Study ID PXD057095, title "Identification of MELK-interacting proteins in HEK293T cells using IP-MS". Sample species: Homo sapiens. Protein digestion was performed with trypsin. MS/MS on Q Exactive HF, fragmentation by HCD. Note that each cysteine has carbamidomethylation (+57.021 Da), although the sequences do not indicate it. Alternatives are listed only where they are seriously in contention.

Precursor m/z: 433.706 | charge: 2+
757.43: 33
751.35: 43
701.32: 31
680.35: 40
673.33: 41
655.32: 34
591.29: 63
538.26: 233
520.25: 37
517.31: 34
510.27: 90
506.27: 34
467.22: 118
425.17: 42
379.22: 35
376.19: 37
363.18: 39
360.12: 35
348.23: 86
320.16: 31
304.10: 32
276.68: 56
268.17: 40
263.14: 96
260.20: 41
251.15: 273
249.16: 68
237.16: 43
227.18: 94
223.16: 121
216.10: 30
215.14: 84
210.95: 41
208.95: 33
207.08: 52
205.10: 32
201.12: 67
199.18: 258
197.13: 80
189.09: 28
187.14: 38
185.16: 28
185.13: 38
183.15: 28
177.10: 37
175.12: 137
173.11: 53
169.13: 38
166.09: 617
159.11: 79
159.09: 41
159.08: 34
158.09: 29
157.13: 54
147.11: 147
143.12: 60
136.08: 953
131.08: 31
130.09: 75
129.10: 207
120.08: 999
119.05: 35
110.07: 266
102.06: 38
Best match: HLTDAYF
ID confidence: moderate, 80%
Other contenders: nothing close
Measured neutral mass: 865.397 Da
Fragment annotation: 120.08 -> imm(F) | 136.08 -> imm(Y) | 166.09 -> y1 | 251.15 -> b2 | 110.07 -> imm(H) | 538.26 -> b5 | 223.16 -> a2 | 467.22 -> b4 | 510.27 -> a5 | 215.14 -> internal LT | 197.13 -> internal LT-H2O | 673.33 -> a6 | 187.14 -> internal LT-CO | 520.25 -> b5-H2O | 701.32 -> b6